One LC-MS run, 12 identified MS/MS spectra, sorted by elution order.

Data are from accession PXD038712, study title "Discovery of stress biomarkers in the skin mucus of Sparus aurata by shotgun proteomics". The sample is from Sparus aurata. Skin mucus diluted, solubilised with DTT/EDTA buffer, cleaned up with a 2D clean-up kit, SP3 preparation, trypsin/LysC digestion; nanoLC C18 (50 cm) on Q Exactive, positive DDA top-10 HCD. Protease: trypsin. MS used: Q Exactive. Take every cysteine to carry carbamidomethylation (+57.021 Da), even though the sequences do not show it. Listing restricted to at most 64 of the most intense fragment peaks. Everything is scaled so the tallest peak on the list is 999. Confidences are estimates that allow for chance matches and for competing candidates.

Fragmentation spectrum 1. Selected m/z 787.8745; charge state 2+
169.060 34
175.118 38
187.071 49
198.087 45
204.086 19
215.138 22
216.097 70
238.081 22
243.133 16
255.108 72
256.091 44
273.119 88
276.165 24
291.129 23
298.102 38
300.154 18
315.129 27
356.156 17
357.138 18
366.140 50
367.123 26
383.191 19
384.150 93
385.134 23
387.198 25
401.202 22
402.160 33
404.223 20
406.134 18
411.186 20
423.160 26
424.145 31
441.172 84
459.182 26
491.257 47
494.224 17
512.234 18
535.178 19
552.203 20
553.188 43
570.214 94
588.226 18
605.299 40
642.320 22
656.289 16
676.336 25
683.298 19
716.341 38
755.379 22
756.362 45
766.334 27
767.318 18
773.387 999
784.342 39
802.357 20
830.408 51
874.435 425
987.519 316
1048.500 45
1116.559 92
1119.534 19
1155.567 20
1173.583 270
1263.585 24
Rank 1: EGSQGELTPANSQTR
Match probability: 99%
Elemental formula: C62H103N21O27; Calculated mass: 1573.7332 Da; Explained intensity: 83%
Interpreted peaks:
y1	175.118
y2	276.165
y3	404.223
y4	491.257
y5	605.299
y6	676.336
y7	773.387
y7++	387.198
y8	874.435
y9	987.519
y10	1116.559
y11	1173.583
b2	187.071
b4	402.160
b5	459.182
b6	588.226
b8	802.357
y7-H2O	755.379
y7-NH3	756.362
y11-H2O	1155.567
y12-H2O++	642.320
b2-H2O	169.060
b3-H2O	256.091
b4-H2O	384.150
b4-NH3	385.134
b5-H2O	441.172
b6-H2O	570.214
b7-H2O	683.298
b8-H2O	784.342
internal-SQ-H2O	198.087
internal-LT	215.138
internal-SQ	216.097
internal-EL	243.133
internal-GSQ-H2O	255.108
internal-GSQ	273.119
internal-GEL	300.154
internal-QGE	315.129
internal-GELT	401.202

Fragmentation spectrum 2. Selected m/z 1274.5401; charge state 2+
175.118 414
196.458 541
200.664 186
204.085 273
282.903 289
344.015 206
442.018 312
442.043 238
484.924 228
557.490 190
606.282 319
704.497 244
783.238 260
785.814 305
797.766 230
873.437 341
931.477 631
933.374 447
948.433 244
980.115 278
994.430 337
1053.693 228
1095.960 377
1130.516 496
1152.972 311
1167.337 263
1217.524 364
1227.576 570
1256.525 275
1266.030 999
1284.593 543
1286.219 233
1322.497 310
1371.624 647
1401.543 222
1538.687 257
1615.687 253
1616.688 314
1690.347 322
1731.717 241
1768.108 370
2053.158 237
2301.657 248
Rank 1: DKDSDKEDEDSGPPCGPISTNER
Match probability: 90%
Elemental formula: C100H158N30O46S; Calculated mass: 2547.0667 Da; Explained intensity: 41%
Interpreted peaks:
y1	175.118
y5	606.282
y8	873.437
y10	1130.516
y11	1227.576
y12	1284.593
y13	1371.624
y15	1615.687
y18++	994.430
y21++	1152.972
b8	933.374
parent-NH3++	1266.030
y15 isotope	1616.688

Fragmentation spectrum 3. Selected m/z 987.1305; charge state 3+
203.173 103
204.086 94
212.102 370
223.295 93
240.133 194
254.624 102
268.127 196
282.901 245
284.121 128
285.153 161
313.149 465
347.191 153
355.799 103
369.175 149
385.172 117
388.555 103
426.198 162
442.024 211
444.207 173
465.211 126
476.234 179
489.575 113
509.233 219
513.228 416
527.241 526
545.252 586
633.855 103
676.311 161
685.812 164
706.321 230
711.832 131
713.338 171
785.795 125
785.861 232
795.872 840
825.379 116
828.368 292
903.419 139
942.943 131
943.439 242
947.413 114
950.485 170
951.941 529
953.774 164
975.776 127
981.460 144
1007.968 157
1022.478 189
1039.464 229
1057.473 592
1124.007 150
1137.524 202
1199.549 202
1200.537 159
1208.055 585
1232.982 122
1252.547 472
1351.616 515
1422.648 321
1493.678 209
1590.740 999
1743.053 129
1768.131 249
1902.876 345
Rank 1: TPSTGTPADTQPNTPAAVDDSTKTEEAEK
Match probability: 95%
Elemental formula: C121H195N33O53; Calculated mass: 2958.3578 Da; Explained intensity: 74%
Interpreted peaks:
y3	347.191
y4	476.234
y6	706.321
y10	1137.524
y11	1252.547
y12	1351.616
y12++	676.311
y13	1422.648
y13++	711.832
y14	1493.678
y15	1590.740
y15++	795.872
y17++	903.419
y18	1902.876
y18++	951.941
y21++	1124.007
y23++	1208.055
b5	444.207
b6	545.252
b8	713.338
b9	828.368
b11	1057.473
y18-H2O++	942.943
y18-NH3++	943.439
y23-NH3++	1199.549
b3-H2O	268.127
b4-H2O	369.175
b5-H2O	426.198
b6-H2O	527.241
b11-H2O	1039.464
internal-PN	212.102
internal-PAA	240.133
internal-PAD	284.121
internal-PNT	313.149
internal-TPAD	385.172
internal-PADTQ	513.228

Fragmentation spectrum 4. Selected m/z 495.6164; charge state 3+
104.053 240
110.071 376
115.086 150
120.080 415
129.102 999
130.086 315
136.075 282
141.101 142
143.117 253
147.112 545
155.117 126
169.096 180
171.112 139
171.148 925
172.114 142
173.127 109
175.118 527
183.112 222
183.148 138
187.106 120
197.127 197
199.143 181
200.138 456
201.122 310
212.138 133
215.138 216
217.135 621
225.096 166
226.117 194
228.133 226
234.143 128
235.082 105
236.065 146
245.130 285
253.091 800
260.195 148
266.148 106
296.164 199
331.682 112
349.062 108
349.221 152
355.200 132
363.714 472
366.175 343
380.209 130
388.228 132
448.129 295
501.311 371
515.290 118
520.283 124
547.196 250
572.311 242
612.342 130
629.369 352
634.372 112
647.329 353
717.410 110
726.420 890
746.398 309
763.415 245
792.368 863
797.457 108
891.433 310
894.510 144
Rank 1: DHLKPPAPQINVR
Match probability: 99%
Elemental formula: C66H109N21O18; Calculated mass: 1483.8259 Da; Explained intensity: 31%
Interpreted peaks:
y1	175.118
y3	388.228
y4	501.311
y5	629.369
y6	726.420
y6++	363.714
y7	797.457
y8	894.510
b2	253.091
b3	366.175
b5++	296.164
b7++	380.209
y5-NH3	612.342
y6-NH3++	355.200
b2-H2O	235.082
a2	225.096
internal-PPA	266.148
immonium H	110.071

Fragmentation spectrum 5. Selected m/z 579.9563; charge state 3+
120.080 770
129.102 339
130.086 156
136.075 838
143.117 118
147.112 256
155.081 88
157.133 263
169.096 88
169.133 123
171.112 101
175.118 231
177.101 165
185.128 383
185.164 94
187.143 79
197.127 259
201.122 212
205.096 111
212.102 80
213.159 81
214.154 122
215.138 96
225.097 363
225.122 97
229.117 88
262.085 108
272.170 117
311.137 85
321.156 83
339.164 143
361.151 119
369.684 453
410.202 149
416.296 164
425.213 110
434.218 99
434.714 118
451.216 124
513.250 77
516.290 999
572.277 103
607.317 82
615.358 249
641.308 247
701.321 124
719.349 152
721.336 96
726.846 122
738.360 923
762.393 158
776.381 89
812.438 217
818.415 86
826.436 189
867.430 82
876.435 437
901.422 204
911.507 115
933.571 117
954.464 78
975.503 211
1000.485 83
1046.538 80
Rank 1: QLGGAYFVYPGASHNR at M+1
Match probability: 90%
Elemental formula: C79H113N23O22; Calculated mass: 1735.8431 Da; Explained intensity: 39%
Interpreted peaks:
y1	175.118
y4	513.250
y6	641.308
y6++	321.156
y7	738.360
y7++	369.684
y8	901.422
y8++	451.216
y9	1000.485
y7-NH3	721.336
b2-NH3	225.122
b4-NH3	339.164
b5-NH3	410.202
b6-H2O	572.277
b7-H2O	719.349
b8-H2O	818.415
a2	214.154
immonium F	120.080
immonium Y	136.075

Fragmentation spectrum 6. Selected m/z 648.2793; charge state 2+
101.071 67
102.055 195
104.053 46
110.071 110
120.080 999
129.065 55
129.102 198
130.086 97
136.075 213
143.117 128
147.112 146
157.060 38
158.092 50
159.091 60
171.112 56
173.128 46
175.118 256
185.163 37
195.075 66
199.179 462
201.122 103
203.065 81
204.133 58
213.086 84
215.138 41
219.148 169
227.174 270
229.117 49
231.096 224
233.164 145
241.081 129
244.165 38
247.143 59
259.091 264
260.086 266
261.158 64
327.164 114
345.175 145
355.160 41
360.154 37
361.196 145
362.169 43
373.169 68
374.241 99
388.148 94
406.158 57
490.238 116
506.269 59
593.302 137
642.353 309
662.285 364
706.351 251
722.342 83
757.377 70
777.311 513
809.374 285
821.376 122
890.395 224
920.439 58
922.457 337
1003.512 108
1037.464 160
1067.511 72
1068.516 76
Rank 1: EEFLDGDEWR
Match probability: 99%
Elemental formula: C57H78N14O21; Calculated mass: 1294.5466 Da; Explained intensity: 44%
Interpreted peaks:
y1	175.118
y2	361.196
y3	490.238
y5	662.285
y6	777.311
y7	890.395
y8	1037.464
b2	259.091
b3	406.158
y1-NH3	158.092
b2-H2O	241.081
b3-H2O	388.148
a1	102.055
a2	231.096
internal-LD-CO	201.122
internal-LD	229.117
internal-FL-CO	233.164
internal-FL	261.158
immonium F	120.080
immonium W	159.091

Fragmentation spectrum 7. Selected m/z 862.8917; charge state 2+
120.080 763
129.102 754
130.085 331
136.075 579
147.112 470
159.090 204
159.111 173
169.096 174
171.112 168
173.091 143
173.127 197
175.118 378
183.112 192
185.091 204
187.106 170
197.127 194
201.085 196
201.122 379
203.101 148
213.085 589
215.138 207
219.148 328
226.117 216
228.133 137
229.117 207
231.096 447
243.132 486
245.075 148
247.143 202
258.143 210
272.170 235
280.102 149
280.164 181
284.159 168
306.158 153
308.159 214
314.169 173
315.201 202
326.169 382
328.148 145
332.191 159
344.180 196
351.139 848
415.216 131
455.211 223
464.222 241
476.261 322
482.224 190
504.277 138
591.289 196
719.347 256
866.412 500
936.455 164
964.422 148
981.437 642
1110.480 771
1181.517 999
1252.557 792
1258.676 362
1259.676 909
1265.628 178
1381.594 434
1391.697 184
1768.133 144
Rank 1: ETLEAAEDFQDAVMR
Match probability: 99%
Elemental formula: C72H113N19O28S; Calculated mass: 1723.7723 Da; Explained intensity: 51%
Interpreted peaks:
y1	175.118
y2	306.158
y4	476.261
y5	591.289
y6	719.347
y7	866.412
y8	981.437
y9	1110.480
y10	1181.517
y11	1252.557
y12	1381.594
b2	231.096
b3	344.180
y8-NH3	964.422
b2-H2O	213.085
b3-H2O	326.169
b4-H2O	455.211
a2	203.101
internal-AV	171.112
internal-EA-CO	173.091
internal-TL-H2O	197.127
internal-EA	201.085
internal-TL	215.138
internal-LE	243.132
internal-ED	245.075
internal-LEA	314.169
internal-TLEA	415.216
immonium F	120.080

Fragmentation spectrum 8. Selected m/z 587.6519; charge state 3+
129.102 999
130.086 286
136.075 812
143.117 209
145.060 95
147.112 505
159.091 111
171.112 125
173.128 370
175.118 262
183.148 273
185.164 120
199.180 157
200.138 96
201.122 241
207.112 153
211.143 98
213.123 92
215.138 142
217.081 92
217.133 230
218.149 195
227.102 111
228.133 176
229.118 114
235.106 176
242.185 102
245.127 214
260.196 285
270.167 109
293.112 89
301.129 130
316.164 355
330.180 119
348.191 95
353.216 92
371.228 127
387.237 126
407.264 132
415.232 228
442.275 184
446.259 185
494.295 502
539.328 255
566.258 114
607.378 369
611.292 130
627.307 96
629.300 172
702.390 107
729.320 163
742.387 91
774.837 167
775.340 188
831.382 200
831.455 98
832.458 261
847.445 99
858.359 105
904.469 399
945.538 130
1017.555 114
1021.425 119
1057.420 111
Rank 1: ESIPFAVIGSNTVVEAK
Match probability: 90%
Elemental formula: C79H129N19O26; Calculated mass: 1759.9356 Da; Explained intensity: 26%
Interpreted peaks:
y1	147.112
y2	218.149
y4	446.259
y8	847.445
y9	904.469
y10	1017.555
b2	217.081
y1-H2O	129.102
y1-NH3	130.086
y2-H2O	200.138
y2-NH3	201.122
b6-H2O	627.307

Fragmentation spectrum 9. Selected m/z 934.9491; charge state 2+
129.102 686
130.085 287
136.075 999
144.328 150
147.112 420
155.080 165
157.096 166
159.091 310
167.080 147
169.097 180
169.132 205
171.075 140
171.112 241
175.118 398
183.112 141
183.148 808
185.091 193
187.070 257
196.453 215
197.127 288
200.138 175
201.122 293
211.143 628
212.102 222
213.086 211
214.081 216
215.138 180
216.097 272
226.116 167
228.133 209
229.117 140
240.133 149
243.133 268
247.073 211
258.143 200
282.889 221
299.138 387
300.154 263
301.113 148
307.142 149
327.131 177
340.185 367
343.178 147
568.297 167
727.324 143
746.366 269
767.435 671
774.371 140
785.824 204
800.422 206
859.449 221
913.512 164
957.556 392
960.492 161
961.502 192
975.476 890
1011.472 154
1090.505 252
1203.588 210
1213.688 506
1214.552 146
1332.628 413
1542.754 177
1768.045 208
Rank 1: YYPIEIDPQLTMEEK
Match probability: 90%
Elemental formula: C85H129N17O28S; Calculated mass: 1867.8914 Da; Explained intensity: 32%
Interpreted peaks:
y1	147.112
y8	975.476
y9	1090.505
y10	1203.588
y11	1332.628
y13	1542.754
b2	327.131
y1-H2O	129.102
y1-NH3	130.085
y2-H2O	258.143
a2	299.138
internal-PIE	340.185
internal-PIEID	568.297
immonium Y	136.075

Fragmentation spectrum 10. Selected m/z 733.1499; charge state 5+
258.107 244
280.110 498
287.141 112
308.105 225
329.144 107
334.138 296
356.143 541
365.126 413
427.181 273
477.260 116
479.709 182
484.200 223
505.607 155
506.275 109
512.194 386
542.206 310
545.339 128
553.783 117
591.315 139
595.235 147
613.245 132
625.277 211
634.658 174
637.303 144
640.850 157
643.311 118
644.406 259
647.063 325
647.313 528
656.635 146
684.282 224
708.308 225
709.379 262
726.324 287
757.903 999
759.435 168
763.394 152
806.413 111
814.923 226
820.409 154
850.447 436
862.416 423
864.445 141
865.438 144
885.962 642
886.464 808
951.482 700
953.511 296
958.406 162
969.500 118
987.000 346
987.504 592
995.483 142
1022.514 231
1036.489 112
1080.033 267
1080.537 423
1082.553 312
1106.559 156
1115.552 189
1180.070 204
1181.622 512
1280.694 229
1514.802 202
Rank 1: CFGFITYSTPEEADAAMAANPHVVEGHDVELKR
Match probability: 99%
Elemental formula: C160H241N43O52S2; Calculated mass: 3660.6977 Da; Explained intensity: 80%
Interpreted peaks:
y4	545.339
y5	644.406
y6	759.435
y8	953.511
y8++	477.260
y9	1082.553
y10	1181.622
y10++	591.315
y11	1280.694
y11++	640.850
y12++	709.379
y13	1514.802
y13++	757.903
y13+++	505.607
y14++	814.923
y15++	850.447
y16++	885.962
y17++	951.482
y17+++	634.658
y18++	987.000
y19++	1022.514
y20++	1080.033
y21++	1115.552
y22++	1180.070
y24+++	862.416
b2	308.105
b3	365.126
b4	512.194
b5	625.277
b6	726.324
y14-NH3++	806.413
b6-H2O	708.308
b8-H2O	958.406
a2	280.110
a4	484.200
internal-ADA	258.107
internal-ADAA	329.144
internal-PEE	356.143
internal-PEEA	427.181
internal-PEEAD	542.206
internal-PEEADA	613.245
y16++ isotope	886.464
y18++ isotope	987.504
y20++ isotope	1080.537

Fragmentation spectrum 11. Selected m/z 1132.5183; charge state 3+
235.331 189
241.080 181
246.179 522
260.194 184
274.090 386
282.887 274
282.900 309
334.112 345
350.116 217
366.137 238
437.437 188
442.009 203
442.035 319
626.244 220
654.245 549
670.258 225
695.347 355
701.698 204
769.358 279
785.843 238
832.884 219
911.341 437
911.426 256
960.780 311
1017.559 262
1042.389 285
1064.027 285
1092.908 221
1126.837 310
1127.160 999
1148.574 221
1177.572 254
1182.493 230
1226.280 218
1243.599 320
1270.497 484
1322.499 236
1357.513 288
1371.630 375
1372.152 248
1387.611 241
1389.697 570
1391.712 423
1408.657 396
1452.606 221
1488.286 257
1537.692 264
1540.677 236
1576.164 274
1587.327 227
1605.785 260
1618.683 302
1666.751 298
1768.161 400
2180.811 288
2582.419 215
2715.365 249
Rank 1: (+42.01)-TSDGNHADAMLDSLFIQESEEGYRNPTEVK
Match probability: 90%
Elemental formula: C143H219N39O55S; Calculated mass: 3394.5259 Da; Explained intensity: 30%
Interpreted peaks:
y2	246.179
y12	1408.657
y13	1537.692
y13++	769.358
y20++	1177.572
y24++	1371.630
b6	654.245
b9	911.341
b10	1042.389
b12	1270.497
b13	1357.513
b13-H2O++	670.258
b14-H2O	1452.606
a6	626.244
parent-NH3+++	1126.837

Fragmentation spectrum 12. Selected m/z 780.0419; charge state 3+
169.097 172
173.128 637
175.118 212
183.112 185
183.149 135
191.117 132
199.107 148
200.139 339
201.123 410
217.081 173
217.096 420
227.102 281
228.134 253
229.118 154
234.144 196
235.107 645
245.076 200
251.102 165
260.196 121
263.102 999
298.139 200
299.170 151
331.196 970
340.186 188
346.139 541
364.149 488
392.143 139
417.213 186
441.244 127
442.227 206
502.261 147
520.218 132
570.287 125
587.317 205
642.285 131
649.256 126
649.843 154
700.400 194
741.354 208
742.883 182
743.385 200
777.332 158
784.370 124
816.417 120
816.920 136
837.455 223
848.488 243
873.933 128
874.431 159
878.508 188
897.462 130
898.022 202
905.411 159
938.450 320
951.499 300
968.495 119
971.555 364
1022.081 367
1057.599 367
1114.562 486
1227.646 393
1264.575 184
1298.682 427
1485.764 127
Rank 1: FDTVEDFWALYNHIQQPSK
Match probability: 99%
Elemental formula: C109H152N26O32; Calculated mass: 2337.1066 Da; Explained intensity: 61%
Interpreted peaks:
y2	234.144
y3	331.196
y5	587.317
y6	700.400
y7	837.455
y8	951.499
y9	1114.562
y10	1227.646
y11	1298.682
y11++	649.843
y12++	742.883
y13++	816.417
y14++	873.933
y15++	938.450
b2	263.102
b3	364.149
y4-H2O	441.244
y4-NH3	442.227
y5-NH3	570.287
b3-H2O	346.139
a2	235.107
internal-TV-CO	173.128
internal-TV-H2O	183.112
internal-TV	201.123
internal-DT	217.081
internal-VE	229.118
internal-ED	245.076
internal-EDF	392.143
internal-DFWA	520.218
y12++ isotope	743.385
y13++ isotope	816.920
y14++ isotope	874.431